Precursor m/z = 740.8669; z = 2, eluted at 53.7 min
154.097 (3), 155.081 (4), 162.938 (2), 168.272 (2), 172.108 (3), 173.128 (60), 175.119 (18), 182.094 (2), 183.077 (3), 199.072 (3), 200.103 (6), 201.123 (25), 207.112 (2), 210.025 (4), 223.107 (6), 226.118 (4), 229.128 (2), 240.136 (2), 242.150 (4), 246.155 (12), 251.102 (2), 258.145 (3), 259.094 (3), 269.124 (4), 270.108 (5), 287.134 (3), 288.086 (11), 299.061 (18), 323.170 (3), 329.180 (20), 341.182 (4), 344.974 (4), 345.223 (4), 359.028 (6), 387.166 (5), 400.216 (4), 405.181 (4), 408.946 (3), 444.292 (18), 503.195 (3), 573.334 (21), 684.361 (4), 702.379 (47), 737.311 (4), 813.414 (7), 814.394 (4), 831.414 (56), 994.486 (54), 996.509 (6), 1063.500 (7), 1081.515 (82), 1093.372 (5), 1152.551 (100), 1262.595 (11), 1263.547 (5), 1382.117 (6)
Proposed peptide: SLQASYEEEVVAR (prob. 99%)
Modifications: none
Molecular formula: C63H101N17O24
Precursor mass error: -0.9 ppm
Explained intensity: 83%
Bonds covered: 11 of 12
Observed mass: 1479.719 Da
Stretches of unproven order: S1-L2
Assigned peaks: 175.12 = y1; 246.16 = y2; 345.22 = y3; 444.29 = y4; 573.33 = y5; 702.38 = y6; 831.41 = y7; 994.49 = y8; 1081.52 = y9; 1152.55 = y10; 201.12 = b2; 329.18 = b3; 400.22 = b4; 229.13 = y2-NH3; 684.36 = y6-H2O; 813.41 = y7-H2O; 814.39 = y7-NH3; 1063.50 = y9-H2O; 1262.60 = y11-H2O; 173.13 = a2; 172.11 = QA-CO internal; 200.10 = QA internal; 223.11 = SY-CO internal; 242.15 = LQ internal; 251.10 = SY internal; 259.09 = EE internal; 269.12 = QAS-H2O internal; 287.13 = QAS internal

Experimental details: Recorded for this sample: organism: Carassius carassius. The proteins had been digested by trypsin. Tandem mass spectra were obtained on Q Exactive.